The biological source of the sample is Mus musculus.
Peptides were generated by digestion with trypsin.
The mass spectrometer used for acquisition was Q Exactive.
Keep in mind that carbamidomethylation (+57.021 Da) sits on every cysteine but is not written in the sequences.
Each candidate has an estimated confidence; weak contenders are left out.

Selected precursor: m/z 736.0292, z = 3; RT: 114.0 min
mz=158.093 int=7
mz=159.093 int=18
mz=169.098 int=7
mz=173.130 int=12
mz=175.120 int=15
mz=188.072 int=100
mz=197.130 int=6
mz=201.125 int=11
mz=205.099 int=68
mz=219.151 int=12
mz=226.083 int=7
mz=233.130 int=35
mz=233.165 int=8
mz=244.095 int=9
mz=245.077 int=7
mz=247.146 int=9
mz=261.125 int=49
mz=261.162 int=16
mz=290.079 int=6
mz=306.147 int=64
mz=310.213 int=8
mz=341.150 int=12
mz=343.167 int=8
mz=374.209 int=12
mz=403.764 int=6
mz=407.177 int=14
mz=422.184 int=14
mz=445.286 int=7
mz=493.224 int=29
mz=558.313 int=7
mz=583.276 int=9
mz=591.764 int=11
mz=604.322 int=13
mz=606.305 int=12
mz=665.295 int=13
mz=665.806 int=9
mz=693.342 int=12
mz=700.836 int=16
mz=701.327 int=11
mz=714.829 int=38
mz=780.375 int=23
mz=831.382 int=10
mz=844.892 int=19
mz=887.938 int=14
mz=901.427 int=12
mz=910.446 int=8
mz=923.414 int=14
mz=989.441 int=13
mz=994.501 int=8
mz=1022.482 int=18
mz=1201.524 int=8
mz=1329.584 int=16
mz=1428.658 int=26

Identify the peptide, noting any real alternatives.
VFCPGPHGHPDQVPYIVTW [firm, 99%]

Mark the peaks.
{"imm W": 159.093, "y1": 205.099, "a2": 219.151, "b2": 247.146, "y2": 306.147, "internal PDQ": 341.150, "internal PYI": 374.209, "b3": 407.177, "internal PGPHGH": 583.276, "b12²⁺": 665.295, "b13²⁺": 714.829, "b15²⁺": 844.892, "b16²⁺": 901.427, "b9": 989.441, "b11": 1201.524, "b12": 1329.584, "b13": 1428.658}

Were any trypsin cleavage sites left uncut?
Count: 0.

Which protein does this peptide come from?
Gag-Pol polyprotein (gag-pro-pol, G4V4Z1), residues 68 to 86; the same sequence is also encoded elsewhere (other genes: 6).

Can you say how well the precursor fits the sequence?
The calculated m/z comes out at 736.0228, for an error of +8.7 ppm.